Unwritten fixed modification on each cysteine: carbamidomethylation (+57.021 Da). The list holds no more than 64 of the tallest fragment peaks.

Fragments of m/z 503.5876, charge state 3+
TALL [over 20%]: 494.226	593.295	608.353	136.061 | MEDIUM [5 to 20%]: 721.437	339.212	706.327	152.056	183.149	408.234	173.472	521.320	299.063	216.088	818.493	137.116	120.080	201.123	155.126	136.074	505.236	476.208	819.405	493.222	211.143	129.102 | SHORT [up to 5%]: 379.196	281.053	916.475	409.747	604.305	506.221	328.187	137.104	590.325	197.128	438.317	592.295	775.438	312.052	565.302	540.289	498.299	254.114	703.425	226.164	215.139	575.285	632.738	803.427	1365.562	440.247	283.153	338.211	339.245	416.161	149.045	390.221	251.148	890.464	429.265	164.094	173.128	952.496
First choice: R(+10)PDDVPLSLS(ph)PSK(+8)
How sure: almost certain
Runners-up: n/a
Mods: a heavy SILAC label on R1, phosphorylation on S10 and a heavy SILAC label on K13; Formula: C49[13C]12H104N11[15N]6O24P; Share of listed intensity explained: 67%; Taxon: Homo sapiens
Fragment ions: {"y1-H2O": 137.12, "y1": 155.13, "int(LS-CO)": 173.13, "int(PL-CO)": 183.15, "int(VP)": 197.13, "int(LS)": 201.12, "int(PL)": 211.14, "y3": 339.21, "b3": 379.20, "y4-H3PO4": 408.23, "y8-H3PO4++": 409.75, "b4-H2O": 476.21, "b4": 494.23, "y4": 506.22, "y5-H3PO4": 521.32, "a5": 565.30, "b5-H2O": 575.29, "b5": 593.30, "y6-H3PO4": 608.35, "y6": 706.33, "y7-H3PO4": 721.44, "a7": 775.44, "b7": 803.43, "y8-H3PO4": 818.49, "y7": 819.41, "b8": 890.46, "y8": 916.48}

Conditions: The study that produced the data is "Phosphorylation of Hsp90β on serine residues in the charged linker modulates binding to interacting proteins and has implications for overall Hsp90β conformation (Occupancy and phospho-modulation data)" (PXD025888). Taxon: Homo sapiens. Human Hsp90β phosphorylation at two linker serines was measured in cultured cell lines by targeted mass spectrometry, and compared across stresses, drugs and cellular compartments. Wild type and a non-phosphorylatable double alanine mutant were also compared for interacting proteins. The instrument was Orbitrap Fusion.